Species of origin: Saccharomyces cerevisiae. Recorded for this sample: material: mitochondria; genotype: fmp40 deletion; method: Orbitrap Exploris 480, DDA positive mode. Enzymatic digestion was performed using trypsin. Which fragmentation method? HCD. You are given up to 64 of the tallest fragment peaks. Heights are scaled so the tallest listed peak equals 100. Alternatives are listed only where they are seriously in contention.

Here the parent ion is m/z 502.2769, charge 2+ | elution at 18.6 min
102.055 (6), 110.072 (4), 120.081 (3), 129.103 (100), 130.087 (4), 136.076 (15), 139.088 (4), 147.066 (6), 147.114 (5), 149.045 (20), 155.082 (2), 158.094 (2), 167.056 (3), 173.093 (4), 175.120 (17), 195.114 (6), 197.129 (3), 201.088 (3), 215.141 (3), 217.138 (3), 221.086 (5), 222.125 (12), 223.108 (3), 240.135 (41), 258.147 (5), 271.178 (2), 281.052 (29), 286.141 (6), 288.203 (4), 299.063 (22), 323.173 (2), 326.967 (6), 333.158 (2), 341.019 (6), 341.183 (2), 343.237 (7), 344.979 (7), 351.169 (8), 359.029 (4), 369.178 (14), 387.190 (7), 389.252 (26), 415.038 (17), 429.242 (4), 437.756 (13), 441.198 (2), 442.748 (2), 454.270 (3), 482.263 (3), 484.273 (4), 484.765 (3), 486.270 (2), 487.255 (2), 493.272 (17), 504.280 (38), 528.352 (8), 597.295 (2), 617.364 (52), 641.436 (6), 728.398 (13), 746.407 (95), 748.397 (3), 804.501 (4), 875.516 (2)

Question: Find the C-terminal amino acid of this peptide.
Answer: Arginine (R).

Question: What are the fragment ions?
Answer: [(102.055, "a1"), (158.094, "y1-NH3"), (175.120, "y1"), (197.129, "internal TI-H2O"), (215.141, "internal TI"), (240.135, "b2-H2O"), (258.147, "b2"), (271.178, "y2-NH3"), (288.203, "y2"), (369.178, "b3-H2O"), (387.190, "b3"), (389.252, "y3"), (429.242, "y7-NH3^2"), (437.756, "y7^2"), (482.263, "b4-H2O"), (486.270, "y4-H2O"), (487.255, "y4-NH3"), (493.272, "precursor-H2O^2"), (504.280, "y4"), (597.295, "b5-H2O"), (617.364, "y5"), (728.398, "y6-H2O"), (746.407, "y6")]

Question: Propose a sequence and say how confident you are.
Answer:
* EKELDTIR	very strong, 99%